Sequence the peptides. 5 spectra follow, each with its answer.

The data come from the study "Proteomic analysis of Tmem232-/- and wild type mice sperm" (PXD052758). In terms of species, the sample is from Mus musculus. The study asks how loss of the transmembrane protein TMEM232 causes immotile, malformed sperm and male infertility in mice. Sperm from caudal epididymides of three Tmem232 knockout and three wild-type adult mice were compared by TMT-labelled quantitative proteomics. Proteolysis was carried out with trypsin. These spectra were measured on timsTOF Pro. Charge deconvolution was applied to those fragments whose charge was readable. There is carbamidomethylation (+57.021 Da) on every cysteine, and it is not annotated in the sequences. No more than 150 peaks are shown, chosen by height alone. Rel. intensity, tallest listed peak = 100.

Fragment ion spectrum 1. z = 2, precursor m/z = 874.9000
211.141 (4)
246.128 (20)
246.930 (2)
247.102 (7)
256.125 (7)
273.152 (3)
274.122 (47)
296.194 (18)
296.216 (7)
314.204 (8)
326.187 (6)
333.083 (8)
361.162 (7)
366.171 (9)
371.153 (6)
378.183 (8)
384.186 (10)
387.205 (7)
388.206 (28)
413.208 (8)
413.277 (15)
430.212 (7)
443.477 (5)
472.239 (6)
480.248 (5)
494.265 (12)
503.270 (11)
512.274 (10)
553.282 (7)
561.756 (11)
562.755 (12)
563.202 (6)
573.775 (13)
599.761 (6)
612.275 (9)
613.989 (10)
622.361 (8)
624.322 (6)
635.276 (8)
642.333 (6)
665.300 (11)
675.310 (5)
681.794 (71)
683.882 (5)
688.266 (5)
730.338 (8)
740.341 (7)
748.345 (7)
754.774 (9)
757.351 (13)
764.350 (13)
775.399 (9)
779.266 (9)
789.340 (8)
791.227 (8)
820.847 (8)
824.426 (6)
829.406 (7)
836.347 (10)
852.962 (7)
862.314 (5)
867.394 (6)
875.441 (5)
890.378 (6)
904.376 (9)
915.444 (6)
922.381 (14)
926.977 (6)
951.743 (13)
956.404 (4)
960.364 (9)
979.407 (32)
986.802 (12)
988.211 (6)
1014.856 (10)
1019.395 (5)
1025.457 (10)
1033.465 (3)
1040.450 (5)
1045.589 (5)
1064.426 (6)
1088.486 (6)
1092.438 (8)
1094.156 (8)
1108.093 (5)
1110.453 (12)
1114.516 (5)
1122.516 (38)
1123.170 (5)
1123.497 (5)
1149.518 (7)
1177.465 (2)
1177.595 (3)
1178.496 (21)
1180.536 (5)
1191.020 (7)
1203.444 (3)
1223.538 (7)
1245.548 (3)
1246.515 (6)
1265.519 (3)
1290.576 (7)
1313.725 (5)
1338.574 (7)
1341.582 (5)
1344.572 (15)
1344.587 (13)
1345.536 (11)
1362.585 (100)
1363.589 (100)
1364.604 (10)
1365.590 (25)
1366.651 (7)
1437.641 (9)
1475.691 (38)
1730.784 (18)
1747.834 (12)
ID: CLLPSAQGSCGDWAAR - 99%
Observed mass: 1747.785 Da
Assigned peaks: a2 246.13; b2 274.12; CGD internal 333.08; PSAQ internal 384.19; b3 387.21; y4 503.27; b5-H2O 553.28; b6-H2O 624.32; b6 642.33; y13 2+ 681.79; y8-H2O 904.38; y8 922.38; y9 979.41; y11 1178.50; b12 1246.52; y12 1265.52; y13-H2O 1344.57; y13 1362.59; y13 isotope 1363.59; y13 2nd isotope 1364.60

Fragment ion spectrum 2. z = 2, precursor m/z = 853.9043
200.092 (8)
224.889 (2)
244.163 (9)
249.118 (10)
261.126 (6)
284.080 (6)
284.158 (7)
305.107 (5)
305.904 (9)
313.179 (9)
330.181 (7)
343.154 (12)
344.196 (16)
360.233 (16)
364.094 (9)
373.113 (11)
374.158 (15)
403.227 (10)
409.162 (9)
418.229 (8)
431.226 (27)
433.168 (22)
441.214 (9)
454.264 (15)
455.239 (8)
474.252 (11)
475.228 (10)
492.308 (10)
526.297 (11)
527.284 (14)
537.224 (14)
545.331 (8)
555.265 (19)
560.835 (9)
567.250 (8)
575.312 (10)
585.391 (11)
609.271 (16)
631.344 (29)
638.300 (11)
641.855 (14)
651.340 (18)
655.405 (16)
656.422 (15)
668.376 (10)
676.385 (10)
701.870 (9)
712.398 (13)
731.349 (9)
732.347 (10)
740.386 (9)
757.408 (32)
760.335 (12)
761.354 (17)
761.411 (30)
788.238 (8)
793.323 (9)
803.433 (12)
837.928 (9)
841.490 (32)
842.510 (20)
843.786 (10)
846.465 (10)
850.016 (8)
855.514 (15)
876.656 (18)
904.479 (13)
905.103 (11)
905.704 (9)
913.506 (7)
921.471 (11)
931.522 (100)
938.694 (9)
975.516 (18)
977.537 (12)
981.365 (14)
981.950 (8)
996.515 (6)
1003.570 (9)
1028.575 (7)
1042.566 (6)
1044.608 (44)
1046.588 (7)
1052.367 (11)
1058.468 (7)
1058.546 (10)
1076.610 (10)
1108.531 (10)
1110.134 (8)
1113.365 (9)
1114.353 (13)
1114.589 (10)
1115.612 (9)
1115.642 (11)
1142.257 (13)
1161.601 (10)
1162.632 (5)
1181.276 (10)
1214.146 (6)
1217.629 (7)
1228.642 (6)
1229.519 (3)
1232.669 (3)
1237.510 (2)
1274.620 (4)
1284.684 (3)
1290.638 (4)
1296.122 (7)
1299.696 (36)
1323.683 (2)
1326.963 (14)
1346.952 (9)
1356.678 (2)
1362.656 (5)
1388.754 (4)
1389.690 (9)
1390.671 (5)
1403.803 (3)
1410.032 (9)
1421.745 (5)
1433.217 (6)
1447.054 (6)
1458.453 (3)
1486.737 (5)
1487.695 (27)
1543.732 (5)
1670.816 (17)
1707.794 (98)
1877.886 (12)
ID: YGPDCSWWALLNPK - 90%
Observed mass: 1705.794 Da
Assigned peaks: y2 244.16; b4 433.17; y4-NH3 454.26; y6 655.41; y7 841.49; b8 1052.37; y9 1114.59; y10 1274.62; y13 1543.73

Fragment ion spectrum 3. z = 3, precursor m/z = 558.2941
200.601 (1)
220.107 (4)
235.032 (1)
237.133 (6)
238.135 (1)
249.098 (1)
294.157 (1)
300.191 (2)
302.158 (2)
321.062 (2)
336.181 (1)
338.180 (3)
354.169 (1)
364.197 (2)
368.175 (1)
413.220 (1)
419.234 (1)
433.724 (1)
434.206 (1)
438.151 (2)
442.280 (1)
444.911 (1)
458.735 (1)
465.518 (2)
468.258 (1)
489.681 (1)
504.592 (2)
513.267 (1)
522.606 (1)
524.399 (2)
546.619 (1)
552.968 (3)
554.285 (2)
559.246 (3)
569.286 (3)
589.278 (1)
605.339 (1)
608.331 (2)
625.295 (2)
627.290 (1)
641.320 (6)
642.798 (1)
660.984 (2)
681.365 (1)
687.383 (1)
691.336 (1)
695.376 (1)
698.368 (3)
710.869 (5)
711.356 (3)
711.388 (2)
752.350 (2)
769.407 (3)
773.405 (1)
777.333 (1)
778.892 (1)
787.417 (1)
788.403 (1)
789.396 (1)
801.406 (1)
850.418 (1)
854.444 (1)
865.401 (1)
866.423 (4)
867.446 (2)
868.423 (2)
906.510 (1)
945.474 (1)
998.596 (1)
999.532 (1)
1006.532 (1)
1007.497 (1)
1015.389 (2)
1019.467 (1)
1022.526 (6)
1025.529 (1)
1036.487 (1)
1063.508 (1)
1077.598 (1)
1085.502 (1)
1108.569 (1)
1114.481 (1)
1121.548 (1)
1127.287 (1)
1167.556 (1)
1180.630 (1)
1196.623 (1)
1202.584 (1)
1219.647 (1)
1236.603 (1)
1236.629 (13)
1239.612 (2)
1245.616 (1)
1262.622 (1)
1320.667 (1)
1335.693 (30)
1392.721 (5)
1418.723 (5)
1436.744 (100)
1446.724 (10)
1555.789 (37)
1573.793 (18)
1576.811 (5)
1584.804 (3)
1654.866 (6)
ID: VHTVVDRPQPMTHR - 99%
Observed mass: 1671.860 Da
Assigned peaks: b2 237.13; b2 isotope 238.14; TVV internal 300.19; b3 338.18; y3 413.22; b4-H2O 419.23; y7 2+ 433.72; VDRP internal 468.26; y9 2+ 569.29; y5 641.32; b12 2+ 681.37; y6-NH3 752.35; y13-NH3 2+ 778.89; y13 2+ 787.42; y7 866.42; y8 1022.53; y10 1236.63; y11 1335.69; y12-H2O 1418.72; y12 1436.74; y13-H2O 1555.79; y13 1573.79

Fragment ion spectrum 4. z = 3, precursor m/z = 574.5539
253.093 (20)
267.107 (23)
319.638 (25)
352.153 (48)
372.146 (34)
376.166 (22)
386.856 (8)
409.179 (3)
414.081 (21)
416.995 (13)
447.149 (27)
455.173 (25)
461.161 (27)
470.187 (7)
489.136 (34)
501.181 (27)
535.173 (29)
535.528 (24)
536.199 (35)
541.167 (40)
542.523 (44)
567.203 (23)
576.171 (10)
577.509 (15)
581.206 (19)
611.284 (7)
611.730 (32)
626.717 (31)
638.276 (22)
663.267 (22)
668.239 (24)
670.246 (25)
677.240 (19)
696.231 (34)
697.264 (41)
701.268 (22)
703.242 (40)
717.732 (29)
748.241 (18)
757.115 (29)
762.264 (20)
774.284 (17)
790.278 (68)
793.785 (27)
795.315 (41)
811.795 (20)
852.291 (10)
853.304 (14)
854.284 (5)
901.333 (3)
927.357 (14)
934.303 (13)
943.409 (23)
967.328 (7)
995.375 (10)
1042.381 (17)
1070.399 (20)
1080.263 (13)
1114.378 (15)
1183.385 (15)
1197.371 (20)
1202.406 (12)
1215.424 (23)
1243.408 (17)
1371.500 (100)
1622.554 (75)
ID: VHDGPCEHSSDESEH - 90%
Observed mass: 1720.640 Da
Assigned peaks: y2-H2O 267.11; b3 352.15; y3 372.15; b4 409.18; y8-H2O 2+ 455.17; y4 501.18; y6 703.24; y7 790.28; b7 795.32; y14 2+ 811.80; y8 927.36; y14 1622.55

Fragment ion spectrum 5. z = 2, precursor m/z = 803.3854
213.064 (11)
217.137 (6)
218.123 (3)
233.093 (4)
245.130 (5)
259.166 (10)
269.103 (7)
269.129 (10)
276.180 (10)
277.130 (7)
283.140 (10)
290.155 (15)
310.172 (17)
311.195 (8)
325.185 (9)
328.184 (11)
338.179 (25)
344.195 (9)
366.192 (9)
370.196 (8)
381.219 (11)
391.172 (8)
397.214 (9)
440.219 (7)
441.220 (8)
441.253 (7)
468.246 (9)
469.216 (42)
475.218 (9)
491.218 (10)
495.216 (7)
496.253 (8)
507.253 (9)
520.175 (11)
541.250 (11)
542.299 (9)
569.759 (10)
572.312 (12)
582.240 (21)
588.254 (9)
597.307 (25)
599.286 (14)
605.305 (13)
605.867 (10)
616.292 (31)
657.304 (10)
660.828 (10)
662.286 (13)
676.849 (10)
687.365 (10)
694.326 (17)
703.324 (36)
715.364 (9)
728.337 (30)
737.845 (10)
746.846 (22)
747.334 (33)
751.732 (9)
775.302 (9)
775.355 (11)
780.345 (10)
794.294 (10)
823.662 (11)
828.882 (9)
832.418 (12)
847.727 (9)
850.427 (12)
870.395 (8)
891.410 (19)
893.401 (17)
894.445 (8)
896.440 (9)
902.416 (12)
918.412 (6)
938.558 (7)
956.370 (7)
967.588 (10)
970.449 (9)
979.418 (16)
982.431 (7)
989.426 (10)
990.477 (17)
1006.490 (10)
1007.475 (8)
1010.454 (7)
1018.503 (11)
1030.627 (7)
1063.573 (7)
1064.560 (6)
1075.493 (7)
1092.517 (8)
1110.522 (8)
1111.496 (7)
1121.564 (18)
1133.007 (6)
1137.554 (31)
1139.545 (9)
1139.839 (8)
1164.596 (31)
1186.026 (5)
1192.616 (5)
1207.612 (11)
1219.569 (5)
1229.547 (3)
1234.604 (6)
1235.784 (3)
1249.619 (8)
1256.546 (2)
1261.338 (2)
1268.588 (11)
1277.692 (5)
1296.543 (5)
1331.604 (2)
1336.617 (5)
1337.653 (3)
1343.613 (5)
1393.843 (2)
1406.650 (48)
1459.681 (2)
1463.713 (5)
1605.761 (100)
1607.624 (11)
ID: LSHMFVYMTWYK - 99%
Observed mass: 1604.756 Da
Assigned peaks: y2 310.17; b3 338.18; b4 469.22; y3 496.25; MFVY internal 541.25; YMTW internal 582.24; y4 597.31; b5 616.29; a6 687.37; y10-H2O 2+ 694.33; y10 2+ 703.32; b6 715.36; y5 728.34; y11-H2O 2+ 737.85; y11 2+ 746.85; y6 891.41; y7 990.48; b9-H2O 1092.52; b9 1110.52; y8 1137.55; y9 1268.59; b11 1459.68; p 1605.76